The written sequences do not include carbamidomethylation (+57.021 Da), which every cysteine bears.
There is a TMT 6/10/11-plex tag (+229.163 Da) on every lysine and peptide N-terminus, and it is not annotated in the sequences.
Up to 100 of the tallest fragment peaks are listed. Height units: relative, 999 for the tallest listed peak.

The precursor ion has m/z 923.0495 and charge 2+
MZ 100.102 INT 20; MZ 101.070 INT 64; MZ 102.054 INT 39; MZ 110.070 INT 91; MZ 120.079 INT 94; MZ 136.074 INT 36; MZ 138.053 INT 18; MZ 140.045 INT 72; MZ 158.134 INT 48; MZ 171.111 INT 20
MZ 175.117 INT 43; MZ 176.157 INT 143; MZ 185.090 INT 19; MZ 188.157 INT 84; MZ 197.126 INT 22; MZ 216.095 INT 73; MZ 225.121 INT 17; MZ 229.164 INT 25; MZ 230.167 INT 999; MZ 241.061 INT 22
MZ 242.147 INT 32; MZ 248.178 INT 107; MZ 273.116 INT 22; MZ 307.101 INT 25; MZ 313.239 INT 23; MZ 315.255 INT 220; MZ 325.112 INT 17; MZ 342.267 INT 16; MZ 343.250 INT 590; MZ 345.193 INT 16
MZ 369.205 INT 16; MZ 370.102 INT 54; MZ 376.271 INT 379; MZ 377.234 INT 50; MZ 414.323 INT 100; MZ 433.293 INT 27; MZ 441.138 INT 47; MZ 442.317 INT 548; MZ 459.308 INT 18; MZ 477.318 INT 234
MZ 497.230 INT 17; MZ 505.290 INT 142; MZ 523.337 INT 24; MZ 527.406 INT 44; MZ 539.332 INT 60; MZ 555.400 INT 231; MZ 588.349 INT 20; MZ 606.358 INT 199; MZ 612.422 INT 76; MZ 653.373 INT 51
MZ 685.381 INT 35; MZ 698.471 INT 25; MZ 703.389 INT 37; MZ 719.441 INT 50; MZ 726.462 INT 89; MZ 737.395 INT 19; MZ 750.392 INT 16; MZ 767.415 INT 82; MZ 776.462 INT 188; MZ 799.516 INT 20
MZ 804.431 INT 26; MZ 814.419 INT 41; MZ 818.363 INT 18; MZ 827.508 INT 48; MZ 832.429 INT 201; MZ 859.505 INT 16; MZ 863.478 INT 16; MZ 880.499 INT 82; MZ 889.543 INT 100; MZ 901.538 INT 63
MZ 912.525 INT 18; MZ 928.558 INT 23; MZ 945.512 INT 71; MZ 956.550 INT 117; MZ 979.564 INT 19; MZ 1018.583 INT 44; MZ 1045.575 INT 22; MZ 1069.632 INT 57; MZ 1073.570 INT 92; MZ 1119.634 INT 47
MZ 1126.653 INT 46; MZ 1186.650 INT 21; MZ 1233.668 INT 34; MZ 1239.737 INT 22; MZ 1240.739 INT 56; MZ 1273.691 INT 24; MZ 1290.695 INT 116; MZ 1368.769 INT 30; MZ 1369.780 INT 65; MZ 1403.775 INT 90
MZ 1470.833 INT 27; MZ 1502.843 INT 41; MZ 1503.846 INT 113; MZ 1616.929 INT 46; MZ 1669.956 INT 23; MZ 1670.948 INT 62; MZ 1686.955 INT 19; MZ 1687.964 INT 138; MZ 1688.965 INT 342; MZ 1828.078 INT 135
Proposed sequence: LVIGNTELGIETK
Confidence: 0.99
PTMs: only the fixed ones
Chemical formula: C77[13C]8H147N17[15N]2O25
Theoretical neutral mass: 1844.1025 Da
Protein: FAD-binding PCMH-type domain-containing protein (NEMVEDRAFT_v1g247647, A7SVJ7)
Location: 211-223
Species: Nematostella vectensis
Measured neutral mass: 1844.084 Da
Assignments: y_1 (376.271), y_2 (477.318), y_3 (606.358), y_4 (719.441), y_5 (776.462), y_6 (889.543), y_7 (1018.583), y_8 (1119.634), y_9 (1233.668), y_10 (1290.695), y_11 (1403.775), y_12 (1502.843), b_1 (343.250), b_2 (442.317), b_3 (555.400), b_4 (612.422), b_5 (726.462), b_6 (827.508), b_7 (956.550), b_8 (1069.632), b_9 (1126.653), b_10 (1239.737), b_11 (1368.769), y_2-H2O (459.308), y_3-H2O (588.349), a_1 (315.255), a_2 (414.323), a_3 (527.406), a_5 (698.471), a_6 (799.516), a_7 (928.558), IG internal (171.111), NT internal (216.095), GNT internal (273.116), imm E (102.054), intact tag (230.167)

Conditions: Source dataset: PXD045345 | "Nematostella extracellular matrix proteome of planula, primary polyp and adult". The sample was taken from Nematostella vectensis. Conditions of this sample: material: decellularized mesoglea (extracellular matrix). The protease here was trypsin. Which instrument? Q Exactive.